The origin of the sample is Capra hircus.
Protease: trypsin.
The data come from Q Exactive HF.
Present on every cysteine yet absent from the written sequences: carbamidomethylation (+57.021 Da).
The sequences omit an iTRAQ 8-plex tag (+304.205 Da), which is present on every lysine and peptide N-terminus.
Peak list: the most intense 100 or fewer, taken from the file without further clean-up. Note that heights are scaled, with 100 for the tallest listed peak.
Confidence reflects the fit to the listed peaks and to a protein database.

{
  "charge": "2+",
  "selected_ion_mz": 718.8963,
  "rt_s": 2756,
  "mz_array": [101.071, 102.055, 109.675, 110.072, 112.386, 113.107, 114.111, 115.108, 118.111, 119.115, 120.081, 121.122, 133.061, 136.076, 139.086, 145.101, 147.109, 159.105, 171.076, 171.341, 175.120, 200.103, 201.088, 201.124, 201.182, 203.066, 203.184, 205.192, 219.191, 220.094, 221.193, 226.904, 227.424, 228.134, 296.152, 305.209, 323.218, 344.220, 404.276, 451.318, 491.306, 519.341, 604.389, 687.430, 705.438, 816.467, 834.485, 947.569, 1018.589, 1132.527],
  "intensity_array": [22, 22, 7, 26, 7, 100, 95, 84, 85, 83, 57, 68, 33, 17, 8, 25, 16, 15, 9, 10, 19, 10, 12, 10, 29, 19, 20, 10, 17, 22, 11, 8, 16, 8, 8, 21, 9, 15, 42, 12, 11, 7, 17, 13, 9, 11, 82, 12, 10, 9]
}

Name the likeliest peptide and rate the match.
VSITELAQASN - 99%

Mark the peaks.
101.071 (imm(Q)) | 102.055 (imm(E)) | 113.107 (reporter) | 114.111 (reporter) | 115.108 (reporter) | 118.111 (reporter) | 119.115 (reporter) | 121.122 (reporter) | 133.061 (y1) | 203.066 (y2-NH3) | 220.094 (y2) | 305.209 (tag ion) | 404.276 (b1) | 491.306 (b2) | 604.389 (b3) | 687.430 (b4-H2O) | 705.438 (b4) | 816.467 (b5-H2O) | 834.485 (b5) | 947.569 (b6) | 1018.589 (b7)